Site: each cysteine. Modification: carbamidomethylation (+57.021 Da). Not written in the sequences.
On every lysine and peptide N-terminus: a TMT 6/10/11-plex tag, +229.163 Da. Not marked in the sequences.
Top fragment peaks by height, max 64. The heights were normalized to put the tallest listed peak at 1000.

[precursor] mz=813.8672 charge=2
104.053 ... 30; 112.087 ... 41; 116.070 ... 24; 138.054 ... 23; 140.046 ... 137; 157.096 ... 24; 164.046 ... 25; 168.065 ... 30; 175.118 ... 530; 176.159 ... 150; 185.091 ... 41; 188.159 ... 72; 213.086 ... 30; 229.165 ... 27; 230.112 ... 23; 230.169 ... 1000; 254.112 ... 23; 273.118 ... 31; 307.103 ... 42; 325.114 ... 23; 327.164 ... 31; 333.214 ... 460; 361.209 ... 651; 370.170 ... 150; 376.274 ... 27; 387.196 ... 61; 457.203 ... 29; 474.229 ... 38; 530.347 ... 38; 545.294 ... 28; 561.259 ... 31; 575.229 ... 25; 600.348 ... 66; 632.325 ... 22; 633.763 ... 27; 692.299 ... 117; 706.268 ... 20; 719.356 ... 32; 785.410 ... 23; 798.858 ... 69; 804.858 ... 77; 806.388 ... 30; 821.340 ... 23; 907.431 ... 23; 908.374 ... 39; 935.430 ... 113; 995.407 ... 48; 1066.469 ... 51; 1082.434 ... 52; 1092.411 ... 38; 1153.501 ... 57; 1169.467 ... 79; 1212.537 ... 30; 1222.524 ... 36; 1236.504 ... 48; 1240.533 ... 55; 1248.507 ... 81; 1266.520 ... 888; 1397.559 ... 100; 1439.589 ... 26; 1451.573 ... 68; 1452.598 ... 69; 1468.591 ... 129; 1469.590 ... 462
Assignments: 175.118 (y1+), 387.196 (y3+), 474.229 (y4+), 561.259 (y5+), 692.299 (y6+), 821.340 (y7+), 908.374 (y8+), 995.407 (y9+), 1082.434 (y10+), 1169.467 (y11+), 1266.520 (y12+), 633.763 (y12++), 361.209 (b1+), 545.294 (b3+), 632.325 (b4+), 719.356 (b5+), 806.388 (b6+), 935.430 (b7+), 1066.469 (b8+), 1153.501 (b9+), 1240.533 (b10+), 1452.598 (b12+), 273.118 (y2-NH3+), 370.170 (y3-NH3+), 457.203 (y4-NH3+), 1248.507 (y12-H2O+), 1222.524 (b10-H2O+), 333.214 (a1+), 907.431 (a7+), 1212.537 (a10+), 804.858 (p-H2O++), 157.096 (internal-PS-CO), 185.091 (internal-PS), 213.086 (internal-PD), 575.229 (internal-PSSSSE), 104.053 (immonium M), 112.087 (immonium R-NH3), 230.169 (whole tag)
Best match: MPSSSSEMSSPDR
Match probability: 0.99
Calculated mass: 1625.7228 Da
Share of listed intensity explained: 75%
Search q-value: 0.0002
From protein: START domain-containing protein (NEMVEDRAFT_v1g240754, A7RUB3)
Precursor neutral mass: 1625.720 Da

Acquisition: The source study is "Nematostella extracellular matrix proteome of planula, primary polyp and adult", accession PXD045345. Organism of origin: Nematostella vectensis. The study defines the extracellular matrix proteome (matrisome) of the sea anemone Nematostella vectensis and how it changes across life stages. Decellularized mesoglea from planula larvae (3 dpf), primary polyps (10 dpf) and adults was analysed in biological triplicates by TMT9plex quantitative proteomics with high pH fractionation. The protease here was trypsin. Tandem mass spectra were obtained on Q Exactive.